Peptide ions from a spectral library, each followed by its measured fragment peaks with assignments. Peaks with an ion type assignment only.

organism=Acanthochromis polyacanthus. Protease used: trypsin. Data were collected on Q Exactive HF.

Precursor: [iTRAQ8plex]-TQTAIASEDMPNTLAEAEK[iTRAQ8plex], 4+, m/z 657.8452
101.071 9 imm Q
102.055 19 imm E
104.053 12 imm M
155.082 8 int. TA-H2O
157.133 9 int. AI-CO
159.077 9 int. AS
173.092 14 int. TA
185.128 8 int. AI
201.087 19 int. AE
212.103 36 int. PN
217.082 11 int. SE
295.140 32 int. PNT-H2O
305.210 26 cleaved tag
313.150 42 int. PNT
332.108 24 int. SED
403.147 11 int. ASED
406.258 17 b1
451.316 80 y1
534.316 21 b2
562.348 11 y2-H2O
580.359 35 y2
617.355 32 b3-H2O
635.366 30 b3
651.398 42 y3
678.409 10 a4
688.393 14 b4-H2O
706.402 100 b4
762.429 8 y4-H2O
780.438 28 y4
819.484 37 b5
851.476 41 y5
890.533 11 b6
1221.626 11 b9
1276.697 8 y9
1352.653 8 b10
Conf.: 99%

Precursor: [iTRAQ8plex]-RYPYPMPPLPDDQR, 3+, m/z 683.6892
101.071 7 imm Q
112.087 6 imm R-NH3
136.076 7 imm Y
158.092 2 y1-NH3
175.119 20 y1
183.149 13 int. PL-CO
195.113 6 int. PP
211.144 10 int. PL
213.087 4 int. PD
286.150 10 y2-NH3
303.177 100 y2
305.211 10 cleaved tag
308.197 9 int. PPL
328.116 4 int. PDD
418.205 15 y3
442.749 6 b4^2+
461.311 4 b1
491.278 6 b5^2+
556.797 7 b6^2+
630.283 26 y5
635.303 15 int. PPLPDD
743.367 6 y6
840.418 31 y7
856.493 9 a4
867.455 9 b4-NH3
884.491 28 b4
937.470 30 y8
1068.525 3 y9
1112.597 17 b6
1165.564 3 y10
Conf.: 99%

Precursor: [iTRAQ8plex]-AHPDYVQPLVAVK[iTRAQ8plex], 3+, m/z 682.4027
101.071 24 imm Q
110.071 14 imm H
136.076 11 imm Y
183.149 58 int. PL-CO
211.144 60 int. PL
213.087 25 int. PD
226.117 11 int. QP
305.210 20 cleaved tag
310.211 19 int. PLV
363.196 37 b4^2+
376.150 27 int. PDY
376.247 53 b1
381.249 19 int. PLVA
444.728 39 b5^2+
451.315 100 y1
475.218 8 int. PDYV
485.312 32 a2
494.262 19 b6^2+
513.306 96 b2
550.385 49 y2
558.290 30 b7^2+
603.273 8 int. PDYVQ
606.812 6 b8^2+
621.420 71 y3
720.490 43 y4
725.383 20 b4
833.572 11 y5
860.453 6 a5
888.446 20 b5
930.625 38 y6
959.522 9 a6
987.516 28 b6
1115.575 30 b7
Conf.: 99%

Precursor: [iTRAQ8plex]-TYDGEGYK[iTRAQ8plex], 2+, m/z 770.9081
136.076 21 imm Y
305.210 64 cleaved tag
406.258 41 b1
451.316 100 y1
569.320 14 b2
671.396 32 y3
684.349 70 b3
741.368 7 b4
857.462 43 y5
870.420 20 b5
927.430 15 b6
972.494 13 y6
1135.560 15 y7
Conf.: 99%